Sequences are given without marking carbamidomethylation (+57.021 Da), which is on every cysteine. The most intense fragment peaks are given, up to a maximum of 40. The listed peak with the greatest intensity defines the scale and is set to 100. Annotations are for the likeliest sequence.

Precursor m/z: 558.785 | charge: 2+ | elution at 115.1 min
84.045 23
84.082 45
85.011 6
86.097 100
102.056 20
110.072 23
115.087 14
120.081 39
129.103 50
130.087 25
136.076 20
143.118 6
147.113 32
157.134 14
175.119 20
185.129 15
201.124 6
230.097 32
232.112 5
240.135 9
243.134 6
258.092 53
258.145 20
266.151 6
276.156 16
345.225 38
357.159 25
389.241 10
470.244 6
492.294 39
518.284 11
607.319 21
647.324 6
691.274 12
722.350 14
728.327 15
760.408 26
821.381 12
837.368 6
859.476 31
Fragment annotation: 147.11: y1 +K | 276.16: y2 +E | 389.24: y3 +I | 518.28: y4 +E | 647.32: y5 +E | 760.41: y6 +L | 859.48: y7 +V | 258.09: b2 +PC | 357.16: b3 +V | 470.24: b4 +L | 728.33: b6 +EE | 129.10: y1-H2O | 130.09: y1-NH3 | 258.15: y2-H2O | 230.10: a2 | 243.13: internal-LE | 84.05: immonium E-H2O | 84.08: immonium K-NH3 | 86.10: immonium L/I | 102.06: immonium E
Potential peptides:
1) PCVLEEIEK (0.50)
2) PCVLEELEK (0.50)
I/L variants: identical fragment masses.
Measured neutral mass: 1115.555 Da

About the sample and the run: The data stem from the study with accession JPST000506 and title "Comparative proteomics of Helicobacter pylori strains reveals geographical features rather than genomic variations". Sample conditions: organism: Helicobacter pylori. Proteins were cut into peptides with trypsin.